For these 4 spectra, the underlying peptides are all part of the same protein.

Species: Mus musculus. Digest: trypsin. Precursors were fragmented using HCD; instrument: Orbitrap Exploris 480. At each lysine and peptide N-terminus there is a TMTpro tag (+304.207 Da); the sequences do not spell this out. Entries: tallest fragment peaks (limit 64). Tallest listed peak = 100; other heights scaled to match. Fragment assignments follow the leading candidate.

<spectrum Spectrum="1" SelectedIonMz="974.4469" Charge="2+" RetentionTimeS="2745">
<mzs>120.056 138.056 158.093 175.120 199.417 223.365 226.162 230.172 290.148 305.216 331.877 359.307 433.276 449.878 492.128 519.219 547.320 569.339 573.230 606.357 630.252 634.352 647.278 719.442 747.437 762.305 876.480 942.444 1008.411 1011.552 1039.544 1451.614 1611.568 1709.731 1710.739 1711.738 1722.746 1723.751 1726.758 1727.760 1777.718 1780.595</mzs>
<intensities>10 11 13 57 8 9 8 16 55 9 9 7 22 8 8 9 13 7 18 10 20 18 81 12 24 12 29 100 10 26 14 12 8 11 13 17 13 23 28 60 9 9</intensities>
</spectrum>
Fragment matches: y1-NH3 158.093; y1 175.120; y2 290.148; whole tag 305.216; b1 433.276; y4 519.219; b2 547.320; a3 606.357; y5-NH3 630.252; b3 634.352; y5 647.278; a4 719.442; b4 747.437; y6 762.305; b5 876.480; parent-CH4SO^2 942.444; y8-CH4SO 1008.411; a6 1011.552; b6 1039.544; y12-CH4SO 1451.614
Suggested sequence: QNSLEYM(ox)DQNDDR (prob. 0.99)

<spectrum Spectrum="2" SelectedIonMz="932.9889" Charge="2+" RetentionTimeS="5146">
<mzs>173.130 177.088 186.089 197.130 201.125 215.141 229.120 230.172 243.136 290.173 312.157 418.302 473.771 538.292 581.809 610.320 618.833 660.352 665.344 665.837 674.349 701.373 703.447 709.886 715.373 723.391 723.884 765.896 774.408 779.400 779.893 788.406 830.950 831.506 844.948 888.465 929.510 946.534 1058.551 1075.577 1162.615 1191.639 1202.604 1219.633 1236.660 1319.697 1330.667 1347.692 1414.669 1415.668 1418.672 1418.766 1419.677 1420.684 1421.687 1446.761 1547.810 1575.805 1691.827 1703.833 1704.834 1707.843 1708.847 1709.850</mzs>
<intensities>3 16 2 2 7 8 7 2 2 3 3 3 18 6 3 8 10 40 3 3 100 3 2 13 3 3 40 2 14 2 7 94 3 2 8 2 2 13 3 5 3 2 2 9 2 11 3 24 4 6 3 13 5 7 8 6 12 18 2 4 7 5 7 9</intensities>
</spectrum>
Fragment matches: int IS-CO 173.130; y2 177.088; int GQ 186.089; int IS 201.125; int EI-CO 215.141; int VE 229.120; int EI 243.136; y3 290.173; b1 418.302; b7^2 581.809; b8^2 610.320; b9-H2O^2 665.344; b9-NH3^2 665.837; b9^2 674.349; b3 703.447; b10-NH3^2 715.373; b10^2 723.884; b11-H2O^2 779.400; b11-NH3^2 779.893; b11^2 788.406; b4 831.506; b12^2 844.948; b13^2 888.465; b5-NH3 929.510; b5 946.534; b6-NH3 1058.551; b6 1075.577; b7 1162.615; a8 1191.639; b8-NH3 1202.604; b8 1219.633; a9 1319.697; b9-NH3 1330.667; b9 1347.692; a10 1418.766; b10 1446.761; a11 1547.810; b11 1575.805
Suggested sequence: IREQDESGQVEISA (prob. 0.99)

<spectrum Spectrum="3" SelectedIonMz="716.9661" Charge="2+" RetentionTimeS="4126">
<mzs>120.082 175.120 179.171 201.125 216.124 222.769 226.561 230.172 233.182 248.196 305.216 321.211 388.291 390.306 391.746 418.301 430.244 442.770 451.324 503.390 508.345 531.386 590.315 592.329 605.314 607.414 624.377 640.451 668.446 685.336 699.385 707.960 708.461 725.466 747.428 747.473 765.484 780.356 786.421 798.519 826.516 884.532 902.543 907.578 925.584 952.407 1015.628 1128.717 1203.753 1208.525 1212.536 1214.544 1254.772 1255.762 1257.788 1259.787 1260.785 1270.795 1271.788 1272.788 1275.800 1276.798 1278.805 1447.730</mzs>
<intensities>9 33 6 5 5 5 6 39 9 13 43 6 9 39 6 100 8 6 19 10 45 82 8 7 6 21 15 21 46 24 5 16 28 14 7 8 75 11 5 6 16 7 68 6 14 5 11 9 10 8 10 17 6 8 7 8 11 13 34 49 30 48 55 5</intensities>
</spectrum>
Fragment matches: int TV 201.125; whole tag 305.216; a1 390.306; b1 418.301; y6-H2O^2 442.770; y1 451.324; a2 503.390; y2 508.345; b2 531.386; y3 607.414; a3 640.451; b3 668.446; parent-H2O^2 707.960; y4 708.461; b4 725.466; y5-H2O 747.473; y5 765.484; a5 798.519; b5 826.516; y6-H2O 884.532; y6 902.543; b6-H2O 907.578; b6 925.584; y7 1015.628
Suggested sequence: LIHGTVGK (prob. 0.99)

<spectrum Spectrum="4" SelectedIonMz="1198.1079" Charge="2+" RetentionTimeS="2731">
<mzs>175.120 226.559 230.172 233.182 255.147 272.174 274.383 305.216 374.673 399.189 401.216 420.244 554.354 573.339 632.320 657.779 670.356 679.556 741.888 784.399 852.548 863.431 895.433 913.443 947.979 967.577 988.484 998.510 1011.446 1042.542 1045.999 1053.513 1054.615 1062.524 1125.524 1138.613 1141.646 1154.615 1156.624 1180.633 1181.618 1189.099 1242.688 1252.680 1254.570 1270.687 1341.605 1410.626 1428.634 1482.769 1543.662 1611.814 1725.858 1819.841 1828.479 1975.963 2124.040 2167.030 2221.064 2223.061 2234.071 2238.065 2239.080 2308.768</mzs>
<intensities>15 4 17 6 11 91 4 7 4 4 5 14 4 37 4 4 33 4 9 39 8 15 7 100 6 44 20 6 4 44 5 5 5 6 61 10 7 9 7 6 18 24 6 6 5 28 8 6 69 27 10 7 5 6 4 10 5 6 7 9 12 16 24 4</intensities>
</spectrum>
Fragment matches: y1 175.120; y2-NH3 255.147; y2 272.174; whole tag 305.216; int PATE 399.189; y3 401.216; b1 420.244; y6 670.356; b8^2 741.888; y7 784.399; b2 852.548; b10^2 863.431; y8-H2O 895.433; y8 913.443; b3 967.577; y15^2 988.484; y9-NH3 1011.446; b14-H2O^2 1053.513; b4 1054.615; b14^2 1062.524; y10 1125.524; b5 1141.646; parent-H2O^2 1189.099; a6 1242.688; b6-H2O 1252.680; y11 1254.570; b6 1270.687; y12 1341.605; y13-H2O 1410.626; y13 1428.634; b8 1482.769; y14 1543.662; b9 1611.814; b10 1725.858; y15 1975.963; b14 2124.040
Suggested sequence: DKDSSEPDENPATEPR (prob. 0.99)

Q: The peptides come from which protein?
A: Hepatic and glial cell adhesion molecule (Hepacam, Q640R3).

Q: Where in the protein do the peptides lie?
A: LIHGTVGK (42-49), QNSLEYMDQNDDR (278-290), DKDSSEPDENPATEPR (317-332), IREQDESGQVEISA (405-418).

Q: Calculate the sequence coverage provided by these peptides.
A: The covered part amounts to 51 of 418 residues (12%).